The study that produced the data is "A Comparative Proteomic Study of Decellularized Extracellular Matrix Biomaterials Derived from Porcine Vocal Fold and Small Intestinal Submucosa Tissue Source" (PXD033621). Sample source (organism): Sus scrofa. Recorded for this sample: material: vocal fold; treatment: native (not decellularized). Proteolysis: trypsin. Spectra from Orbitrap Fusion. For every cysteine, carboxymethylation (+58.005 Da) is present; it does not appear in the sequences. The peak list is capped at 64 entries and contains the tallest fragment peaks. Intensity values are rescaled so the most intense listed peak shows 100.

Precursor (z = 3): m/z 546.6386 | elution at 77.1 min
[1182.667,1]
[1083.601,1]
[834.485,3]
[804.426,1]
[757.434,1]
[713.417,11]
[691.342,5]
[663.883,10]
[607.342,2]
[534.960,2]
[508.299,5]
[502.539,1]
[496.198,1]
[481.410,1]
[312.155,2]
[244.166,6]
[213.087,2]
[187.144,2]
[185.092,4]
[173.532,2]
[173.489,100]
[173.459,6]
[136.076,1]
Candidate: DPVLRPGVLGNFEPK - very likely, 90%
Chemical formula: C75H120N20O21; Precursor mass error: +0.2 ppm; Matched intensity: 30%; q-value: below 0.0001; Neutral mass: 1636.894 Da
Peak annotations:
713.417	y13++
663.883	y12++
244.166	y2
691.342	y6
508.299	y14+++
185.092	a2
834.485	b8
213.087	b2
607.342	y11++
312.155	b3
804.426	y7